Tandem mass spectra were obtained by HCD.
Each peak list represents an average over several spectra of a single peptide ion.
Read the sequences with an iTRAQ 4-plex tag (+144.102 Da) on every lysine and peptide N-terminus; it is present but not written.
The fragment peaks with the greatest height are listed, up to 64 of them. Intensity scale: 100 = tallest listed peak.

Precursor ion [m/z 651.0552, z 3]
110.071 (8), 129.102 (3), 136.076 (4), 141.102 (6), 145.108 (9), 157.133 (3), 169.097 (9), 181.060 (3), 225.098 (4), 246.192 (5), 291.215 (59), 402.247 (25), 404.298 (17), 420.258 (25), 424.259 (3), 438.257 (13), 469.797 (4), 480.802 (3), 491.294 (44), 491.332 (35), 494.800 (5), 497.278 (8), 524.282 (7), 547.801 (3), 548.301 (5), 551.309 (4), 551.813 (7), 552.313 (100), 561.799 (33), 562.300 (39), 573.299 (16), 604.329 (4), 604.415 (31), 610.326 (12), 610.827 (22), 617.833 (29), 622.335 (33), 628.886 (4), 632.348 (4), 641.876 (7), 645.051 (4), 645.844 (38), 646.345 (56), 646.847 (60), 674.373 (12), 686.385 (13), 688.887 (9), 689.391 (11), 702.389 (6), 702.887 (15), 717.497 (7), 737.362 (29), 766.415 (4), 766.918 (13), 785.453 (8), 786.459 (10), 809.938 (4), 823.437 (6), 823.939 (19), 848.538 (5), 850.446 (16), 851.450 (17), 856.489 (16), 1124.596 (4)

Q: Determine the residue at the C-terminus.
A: K (lysine).

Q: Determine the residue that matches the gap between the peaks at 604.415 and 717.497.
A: They sit 113.082 apart, and that matches leucine or isoleucine (L/I) (residue mass 113.084).

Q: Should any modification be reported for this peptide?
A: No modification to report.

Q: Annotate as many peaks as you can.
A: y(1) +K at 291.215, y(2) +L at 404.298, y(3) +S at 491.332, y(4) +L at 604.415, y(5) +L at 717.497, y(6) +M at 848.538, b(5)(2+) at 438.257, b(6)(2+) +I at 494.800, b(7)(2+) +D at 552.313, b(8)(2+) +M at 617.833, b(9)(2+) +L at 674.373, p-H2O(3+) at 645.051, cleaved tag at 145.108

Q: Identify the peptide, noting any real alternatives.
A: LEKSEIDMLLSLK (prob. 0.99)